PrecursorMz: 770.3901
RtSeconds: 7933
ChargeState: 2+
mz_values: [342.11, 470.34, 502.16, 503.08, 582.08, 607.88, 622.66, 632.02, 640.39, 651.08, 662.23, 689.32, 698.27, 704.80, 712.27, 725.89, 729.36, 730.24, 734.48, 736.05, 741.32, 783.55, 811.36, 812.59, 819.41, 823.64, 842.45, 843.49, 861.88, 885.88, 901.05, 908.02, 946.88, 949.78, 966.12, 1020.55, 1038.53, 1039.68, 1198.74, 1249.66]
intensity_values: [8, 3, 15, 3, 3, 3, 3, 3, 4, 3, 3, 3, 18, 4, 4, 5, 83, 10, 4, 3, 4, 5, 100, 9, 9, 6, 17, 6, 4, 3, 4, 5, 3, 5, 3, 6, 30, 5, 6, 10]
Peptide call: (+42.01)-DALC(+57.02)PVLPELVGGSA (fairly confident)
Elemental formula: C67H110N16O23S
Precursor mass error: +0.4 ppm
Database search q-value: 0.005
Source protein: Probable transketolase (SPBC2G5.05, Q9URM2)
Location: 371-385
Observed mass: 1538.766 Da
Marked peaks:
* 342.11 = b3
* 502.16 = b4
* 503.08 = b4 isotope
* 698.27 = b6
* 729.36 = y8
* 730.24 = y8 isotope
* 811.36 = b7
* 842.45 = y9
* 843.49 = y9 isotope
* 1020.55 = y11-H2O
* 1038.53 = y11
* 1039.68 = y11 isotope
* 1249.66 = b11

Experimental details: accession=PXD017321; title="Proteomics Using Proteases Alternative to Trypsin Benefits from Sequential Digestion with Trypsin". The sample derives from Schizosaccharomyces pombe OY26. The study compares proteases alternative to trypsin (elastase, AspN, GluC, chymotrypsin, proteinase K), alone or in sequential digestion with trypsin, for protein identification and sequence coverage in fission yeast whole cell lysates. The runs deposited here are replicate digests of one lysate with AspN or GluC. Experimental condition: strain: oy26; material: whole cell lysate; extract: in-gel digest with AspN. Protease used: Asp-N. These are CID spectra acquired on LTQ Orbitrap Elite. Low-resolution MS/MS; allow 0.5 m/z on fragment masses.